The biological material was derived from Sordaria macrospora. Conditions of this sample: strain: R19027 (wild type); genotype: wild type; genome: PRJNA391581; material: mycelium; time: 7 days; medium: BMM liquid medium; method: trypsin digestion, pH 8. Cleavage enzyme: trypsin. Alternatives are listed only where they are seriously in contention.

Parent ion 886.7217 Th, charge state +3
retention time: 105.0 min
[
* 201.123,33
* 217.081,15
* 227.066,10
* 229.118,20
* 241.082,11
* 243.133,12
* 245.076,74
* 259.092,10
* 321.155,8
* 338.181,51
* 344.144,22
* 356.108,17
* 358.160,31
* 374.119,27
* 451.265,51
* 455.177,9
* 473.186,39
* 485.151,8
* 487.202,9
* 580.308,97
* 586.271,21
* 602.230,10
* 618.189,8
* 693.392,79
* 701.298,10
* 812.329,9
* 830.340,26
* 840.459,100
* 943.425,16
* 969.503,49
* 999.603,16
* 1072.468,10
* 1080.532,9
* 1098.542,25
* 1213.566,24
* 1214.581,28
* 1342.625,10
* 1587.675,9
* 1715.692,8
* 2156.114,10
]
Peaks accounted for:
ion	m/z
y2	338.181
y3	451.265
y4	580.308
y5	693.392
y6	840.459
y7	969.503
y8	1098.542
y9	1213.566
y10	1342.625
b2	229.118
b3	344.144
b4	473.186
b5	586.271
b6	701.298
b7	830.340
b8	943.425
b9	1072.468
y2-NH3	321.155
y8-H2O	1080.532
b4-H2O	455.177
b7-H2O	812.329
a2	201.123
int. DE-CO	217.081
int. DE-H2O	227.066
int. EE-H2O	241.082
int. EL	243.133
int. DE	245.076
int. EE	259.092
int. EDE-H2O	356.108
int. LDE	358.160
int. EDE	374.119
int. ELDE	487.202
Proposed sequence: DLDELDELEDEEDEEFLEIYR
Probability correct: 99%
Modifications: none; Formula: C114H168N24O49; Theoretical neutral mass: 2657.1392 Da; Matched intensity: 91%; Organism: Sordaria macrospora; Precursor neutral mass: 2657.143 Da